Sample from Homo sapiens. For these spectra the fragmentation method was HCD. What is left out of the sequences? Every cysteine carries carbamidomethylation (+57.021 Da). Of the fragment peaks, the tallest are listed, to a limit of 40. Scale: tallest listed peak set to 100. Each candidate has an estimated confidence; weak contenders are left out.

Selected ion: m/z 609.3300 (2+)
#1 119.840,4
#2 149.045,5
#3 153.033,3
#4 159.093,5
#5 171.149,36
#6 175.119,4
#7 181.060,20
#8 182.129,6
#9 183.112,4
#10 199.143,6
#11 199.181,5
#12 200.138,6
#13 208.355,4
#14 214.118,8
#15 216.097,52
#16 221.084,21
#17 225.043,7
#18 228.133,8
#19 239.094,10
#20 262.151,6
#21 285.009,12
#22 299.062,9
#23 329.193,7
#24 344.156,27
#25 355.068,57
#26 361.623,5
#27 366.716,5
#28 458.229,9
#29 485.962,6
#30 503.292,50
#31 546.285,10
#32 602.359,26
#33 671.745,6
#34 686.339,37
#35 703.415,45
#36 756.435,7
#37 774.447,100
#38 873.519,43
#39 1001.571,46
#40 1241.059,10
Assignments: 175.119 [y1 +R], 262.151 [y2 +S], 503.292 [y4 +IQ], 602.359 [y5 +V], 703.415 [y6 +T], 774.447 [y7 +A], 873.519 [y8 +V], 1001.571 [y9 +Q], 216.097 [b2 +SQ], 344.156 [b3 +Q], 756.435 [y7-H2O], 200.138 [int. QV-CO], 228.133 [int. QV]
Proposed peptide: SQQVATVIQSR at M+1, probability 90%
Calculated monoisotopic mass: 1215.6571 Da
Share of listed intensity explained: 57%
Neutral mass: 1216.645 Da (M+1 peak)
Residues whose order the peaks leave open: S1-Q2, I8-Q9